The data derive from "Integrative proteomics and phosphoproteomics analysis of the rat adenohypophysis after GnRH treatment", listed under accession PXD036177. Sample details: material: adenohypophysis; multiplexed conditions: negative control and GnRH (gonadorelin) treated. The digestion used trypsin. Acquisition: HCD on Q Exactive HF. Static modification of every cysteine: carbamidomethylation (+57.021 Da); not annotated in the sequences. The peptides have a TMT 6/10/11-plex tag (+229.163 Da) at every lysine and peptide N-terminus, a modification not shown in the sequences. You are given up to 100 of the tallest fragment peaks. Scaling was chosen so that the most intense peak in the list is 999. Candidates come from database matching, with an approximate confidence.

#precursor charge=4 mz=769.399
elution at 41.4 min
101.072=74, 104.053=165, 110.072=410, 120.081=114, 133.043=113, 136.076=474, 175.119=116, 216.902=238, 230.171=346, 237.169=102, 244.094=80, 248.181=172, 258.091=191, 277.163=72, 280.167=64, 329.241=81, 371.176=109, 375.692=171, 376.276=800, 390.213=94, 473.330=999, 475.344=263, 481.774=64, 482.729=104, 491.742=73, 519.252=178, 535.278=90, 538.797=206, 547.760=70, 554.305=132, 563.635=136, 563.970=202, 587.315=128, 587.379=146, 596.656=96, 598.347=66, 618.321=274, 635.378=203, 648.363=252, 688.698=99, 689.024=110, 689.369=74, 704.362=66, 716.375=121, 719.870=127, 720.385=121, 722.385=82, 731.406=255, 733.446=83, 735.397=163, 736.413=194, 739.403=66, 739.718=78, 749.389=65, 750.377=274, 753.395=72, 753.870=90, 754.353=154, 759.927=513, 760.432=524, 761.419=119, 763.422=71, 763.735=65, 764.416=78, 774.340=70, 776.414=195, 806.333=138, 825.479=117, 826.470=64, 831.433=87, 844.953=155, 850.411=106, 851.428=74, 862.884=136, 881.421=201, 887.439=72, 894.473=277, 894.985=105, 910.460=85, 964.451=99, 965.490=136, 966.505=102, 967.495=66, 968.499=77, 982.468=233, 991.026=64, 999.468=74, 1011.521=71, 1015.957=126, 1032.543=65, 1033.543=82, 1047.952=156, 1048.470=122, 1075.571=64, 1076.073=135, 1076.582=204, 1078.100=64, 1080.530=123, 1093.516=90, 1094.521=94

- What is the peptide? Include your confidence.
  {"VFTFTHNPHQLHVFETCYNPK": "99%"}

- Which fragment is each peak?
  376.276	y1
473.330	y2
237.169	y2²⁺
587.379	y3
910.460	y5
1011.521	y6
329.241	b1
825.479	b5
481.774	b6²⁺
1076.582	b7
538.797	b7²⁺
587.315	b8²⁺
719.870	b10²⁺
776.414	b11²⁺
844.953	b12²⁺
563.635	b12³⁺
894.473	b13²⁺
596.656	b13³⁺
1032.543	b15²⁺
688.698	b15³⁺
722.385	b16³⁺
753.870	y10-NH3²⁺
991.026	y14-H2O²⁺
101.072	Q immonium
110.072	H immonium
120.081	F immonium
133.043	C(cam) immonium
136.076	Y immonium
230.171	whole tag
563.970	b12³⁺ M+1

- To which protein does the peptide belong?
  WD repeat domain phosphoinositide-interacting protein 3 (Wdr45b, Q2MCP5), residues 122 to 142; number of other genes with the same peptide: 1.

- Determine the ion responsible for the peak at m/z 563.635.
  Peak at m/z 563.635, assigned b12³⁺: the first 12 residues (VFTFTHNPHQLH), charge 3+.